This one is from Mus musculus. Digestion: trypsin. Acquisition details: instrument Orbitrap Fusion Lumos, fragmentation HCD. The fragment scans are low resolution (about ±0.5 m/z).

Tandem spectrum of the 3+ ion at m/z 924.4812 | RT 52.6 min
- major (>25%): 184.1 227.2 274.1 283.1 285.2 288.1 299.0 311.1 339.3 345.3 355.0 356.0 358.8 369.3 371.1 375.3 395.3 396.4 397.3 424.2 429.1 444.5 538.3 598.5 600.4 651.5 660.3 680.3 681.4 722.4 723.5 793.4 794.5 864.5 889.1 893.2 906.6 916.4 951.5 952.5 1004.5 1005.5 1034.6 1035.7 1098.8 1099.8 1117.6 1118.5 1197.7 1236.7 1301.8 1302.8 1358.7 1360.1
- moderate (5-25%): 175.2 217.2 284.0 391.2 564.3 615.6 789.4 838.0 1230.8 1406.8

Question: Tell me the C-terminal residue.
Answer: It is arginine (R).

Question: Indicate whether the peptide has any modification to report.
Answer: Yes, specifically oxidation on M16.

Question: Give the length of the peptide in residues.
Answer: 25 amino acid residues.

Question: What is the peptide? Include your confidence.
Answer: FYITGFFQILAGLCVM[Oxidation]SAAAIYTVR
Assignment confidence: very high
Lower-ranked matches: none close

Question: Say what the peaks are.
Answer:
* 175.2 = y1
* 274.1 = y2
* 311.1 = b2
* 375.3 = y3
* 397.3 = y7++
* 424.2 = b3
* 538.3 = y4
* 564.3 = b5-H2O
* 651.5 = y5
* 680.3 = b12++
* 722.4 = y6
* 723.5 = y6 isotope
* 793.4 = y7
* 794.5 = y7 isotope
* 864.5 = y8
* 951.5 = y9
* 952.5 = y9 isotope
* 1004.5 = b8
* 1005.5 = b8 isotope
* 1098.8 = y10
* 1099.8 = y10 isotope
* 1117.6 = b9 or b21++
* 1197.7 = y11
* 1230.8 = b10
* 1301.8 = b11
* 1302.8 = b11 isotope
* 1358.7 = b12

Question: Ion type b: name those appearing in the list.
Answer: b2, b3, b8, b10, b11 and b12.

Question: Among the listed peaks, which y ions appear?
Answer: y1, y2, y3, y4, y5, y6, y7, y8, y9, y10 and y11.

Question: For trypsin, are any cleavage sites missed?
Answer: Missed cleavages: none.